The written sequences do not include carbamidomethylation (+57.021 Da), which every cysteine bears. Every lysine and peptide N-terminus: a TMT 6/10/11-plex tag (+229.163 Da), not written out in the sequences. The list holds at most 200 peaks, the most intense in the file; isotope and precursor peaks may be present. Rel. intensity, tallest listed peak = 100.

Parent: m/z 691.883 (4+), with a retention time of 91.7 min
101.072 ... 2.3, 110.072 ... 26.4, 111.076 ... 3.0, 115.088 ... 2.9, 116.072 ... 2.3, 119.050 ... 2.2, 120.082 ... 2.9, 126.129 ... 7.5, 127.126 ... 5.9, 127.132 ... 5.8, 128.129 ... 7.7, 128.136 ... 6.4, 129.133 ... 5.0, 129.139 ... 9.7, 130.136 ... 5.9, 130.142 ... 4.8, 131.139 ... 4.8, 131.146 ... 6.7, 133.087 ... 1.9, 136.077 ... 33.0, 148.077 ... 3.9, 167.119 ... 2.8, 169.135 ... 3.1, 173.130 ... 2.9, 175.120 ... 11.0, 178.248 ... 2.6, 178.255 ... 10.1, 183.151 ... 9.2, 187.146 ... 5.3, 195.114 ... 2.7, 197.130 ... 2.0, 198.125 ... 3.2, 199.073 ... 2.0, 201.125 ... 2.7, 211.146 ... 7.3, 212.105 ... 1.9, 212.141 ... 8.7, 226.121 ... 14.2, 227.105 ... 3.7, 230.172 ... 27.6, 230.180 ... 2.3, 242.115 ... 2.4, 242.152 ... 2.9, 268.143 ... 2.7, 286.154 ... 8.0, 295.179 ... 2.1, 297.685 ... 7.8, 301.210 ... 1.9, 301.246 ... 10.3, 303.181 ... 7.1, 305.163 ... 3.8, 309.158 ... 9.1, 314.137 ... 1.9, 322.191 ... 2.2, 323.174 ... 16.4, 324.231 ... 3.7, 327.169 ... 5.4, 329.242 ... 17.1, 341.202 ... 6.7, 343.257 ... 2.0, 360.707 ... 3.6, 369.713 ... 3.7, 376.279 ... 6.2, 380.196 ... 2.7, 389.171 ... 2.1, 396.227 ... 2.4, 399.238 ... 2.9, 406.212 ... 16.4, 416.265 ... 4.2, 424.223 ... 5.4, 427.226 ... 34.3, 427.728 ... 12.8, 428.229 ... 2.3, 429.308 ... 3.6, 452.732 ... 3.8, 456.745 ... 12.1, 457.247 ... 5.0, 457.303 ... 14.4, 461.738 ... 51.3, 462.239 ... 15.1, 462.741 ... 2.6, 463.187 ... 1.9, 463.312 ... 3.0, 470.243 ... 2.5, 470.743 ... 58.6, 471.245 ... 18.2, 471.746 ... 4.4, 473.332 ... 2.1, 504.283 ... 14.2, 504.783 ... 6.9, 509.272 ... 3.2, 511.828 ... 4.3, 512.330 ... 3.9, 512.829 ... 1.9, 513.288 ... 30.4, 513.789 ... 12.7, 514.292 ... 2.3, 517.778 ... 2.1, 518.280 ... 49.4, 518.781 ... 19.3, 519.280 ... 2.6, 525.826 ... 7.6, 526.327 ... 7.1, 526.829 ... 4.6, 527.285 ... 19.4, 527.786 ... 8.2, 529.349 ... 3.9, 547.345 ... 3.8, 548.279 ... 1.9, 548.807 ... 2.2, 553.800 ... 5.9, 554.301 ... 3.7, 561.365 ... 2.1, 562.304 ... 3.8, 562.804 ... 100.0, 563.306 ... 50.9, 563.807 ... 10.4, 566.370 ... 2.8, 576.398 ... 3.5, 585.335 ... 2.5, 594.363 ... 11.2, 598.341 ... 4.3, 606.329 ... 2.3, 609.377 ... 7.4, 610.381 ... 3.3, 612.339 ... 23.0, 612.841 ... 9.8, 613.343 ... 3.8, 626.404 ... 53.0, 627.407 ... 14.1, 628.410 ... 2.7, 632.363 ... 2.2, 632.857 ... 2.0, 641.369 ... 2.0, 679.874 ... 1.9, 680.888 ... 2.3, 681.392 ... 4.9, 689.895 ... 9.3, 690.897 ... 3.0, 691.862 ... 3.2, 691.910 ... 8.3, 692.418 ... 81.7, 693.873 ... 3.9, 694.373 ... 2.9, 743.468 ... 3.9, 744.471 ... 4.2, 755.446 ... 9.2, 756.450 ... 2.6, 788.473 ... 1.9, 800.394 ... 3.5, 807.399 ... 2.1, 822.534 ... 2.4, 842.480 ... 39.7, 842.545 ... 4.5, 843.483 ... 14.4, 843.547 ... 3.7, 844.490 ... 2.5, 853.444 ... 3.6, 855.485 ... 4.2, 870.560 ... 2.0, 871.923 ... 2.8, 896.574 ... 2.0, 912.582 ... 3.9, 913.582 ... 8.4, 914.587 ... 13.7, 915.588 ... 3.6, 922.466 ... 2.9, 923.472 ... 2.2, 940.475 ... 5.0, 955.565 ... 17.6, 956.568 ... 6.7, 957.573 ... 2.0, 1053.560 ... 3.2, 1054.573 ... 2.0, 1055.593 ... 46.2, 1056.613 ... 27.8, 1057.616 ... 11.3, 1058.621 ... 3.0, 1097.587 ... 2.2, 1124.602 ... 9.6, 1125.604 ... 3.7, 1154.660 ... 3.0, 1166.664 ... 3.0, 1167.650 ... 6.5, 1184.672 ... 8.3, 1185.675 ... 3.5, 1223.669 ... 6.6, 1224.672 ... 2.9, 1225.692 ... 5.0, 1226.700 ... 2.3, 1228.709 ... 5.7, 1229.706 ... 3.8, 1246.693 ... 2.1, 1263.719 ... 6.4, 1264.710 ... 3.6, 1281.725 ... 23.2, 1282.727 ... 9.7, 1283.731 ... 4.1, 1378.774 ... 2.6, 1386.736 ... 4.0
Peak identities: 175.120 (y1); 303.181 (y2); 416.265 (y3); 529.349 (y4); 626.404 (y5); 755.446 (y6); 842.480 (y7); 955.565 (y8); 1056.613 (y9); 1184.672 (y10); 1281.725 (y11); 641.369 (y11²⁺); 1378.774 (y12); 689.895 (y12²⁺); 301.210 (b1); 457.303 (b3); 594.363 (b4); 297.685 (b4²⁺); 681.392 (b5); 341.202 (b5²⁺); 369.713 (b6²⁺); 853.444 (b7); 427.226 (b7²⁺); 940.475 (b8); 470.743 (b8²⁺); 1053.560 (b9); 527.285 (b9²⁺); 1124.602 (b10); 562.804 (b10²⁺); 1223.669 (b11); 612.339 (b11²⁺); 1386.736 (b12); 693.873 (b12²⁺); 286.154 (y2-NH3); 399.238 (y3-NH3); 609.377 (y5-NH3); 1166.664 (y10-H2O); 1167.650 (y10-NH3); 1263.719 (y11-H2O); 632.363 (y11-H2O²⁺); 632.857 (y11-NH3²⁺); 680.888 (y12-H2O²⁺); 360.707 (b6-H2O²⁺); 922.466 (b8-H2O); 461.738 (b8-H2O²⁺); 518.280 (b9-H2O²⁺); 553.800 (b10-H2O²⁺); 429.308 (a3); 566.370 (a4); 167.119 (int. PP-CO); 173.130 (int. SI-CO); 183.151 (int. PL-CO); 195.114 (int. PP); 198.125 (int. PQ-CO); 201.125 (int. SI); 211.146 (int. PL); 226.121 (int. PQ); 227.105 (int. EP); 242.152 (int. IQ); 309.158 (int. PQT-H2O); 314.137 (int. SEP); 323.174 (int. PPQ); 324.231 (int. PLI); 327.169 (int. PQT); 424.223 (int. PPQT); 457.247 (int. VYPP); 101.072 (immonium Q); 110.072 (immonium H); 136.077 (immonium Y); 230.172 (tag ion); 126.129 (reporter ion); 127.126 (reporter ion); 127.132 (reporter ion); 128.129 (reporter ion); 128.136 (reporter ion); 129.133 (reporter ion); 129.139 (reporter ion); 130.136 (reporter ion); 130.142 (reporter ion); 131.139 (reporter ion); 131.146 (reporter ion); 111.076 (immonium H 13C); 427.728 (b7²⁺ 13C); 428.229 (b7²⁺ 13C2); 462.239 (b8-H2O²⁺ 13C); 462.741 (b8-H2O²⁺ 13C2); 471.245 (b8²⁺ 13C); 471.746 (b8²⁺ 13C2); 518.781 (b9-H2O²⁺ 13C); 519.280 (b9-H2O²⁺ 13C2); 527.786 (b9²⁺ 13C); 554.301 (b10-H2O²⁺ 13C); 563.306 (b10²⁺ 13C); 563.807 (b10²⁺ 13C2); 610.381 (y5-NH3 13C); 612.841 (b11²⁺ 13C); 613.343 (b11²⁺ 13C2); 627.407 (y5 13C); 628.410 (y5 13C2); 694.373 (b12²⁺ 13C); 756.450 (y6 13C); 843.483 (y7 13C); 844.490 (y7 13C2); 923.472 (b8-H2O 13C); 956.568 (y8 13C); 957.573 (y8 13C2); 1057.616 (y9 13C); 1058.621 (y9 13C2); 1125.604 (b10 13C); 1185.675 (y10 13C); 1224.672 (b11 13C); 1282.727 (y11 13C); 1283.731 (y11 13C2)
Top candidate: AGVHSGDSIAVYPPQTLSEPLIQR (near certain)
Matched intensity: 70%
Cleavages seen: 22 of 23
Residues the ladder does not order: G2-V3

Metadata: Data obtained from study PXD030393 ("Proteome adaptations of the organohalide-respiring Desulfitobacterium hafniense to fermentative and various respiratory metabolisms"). Origin (species): Desulfitobacterium hafniense DCB-2. The sample: strain: DCB-2; material: cells; extract: OFF-Gel peptide fraction; fraction: 05. Proteins were subjected to digestion with trypsin. Instrument: Orbitrap Fusion Lumos, HCD.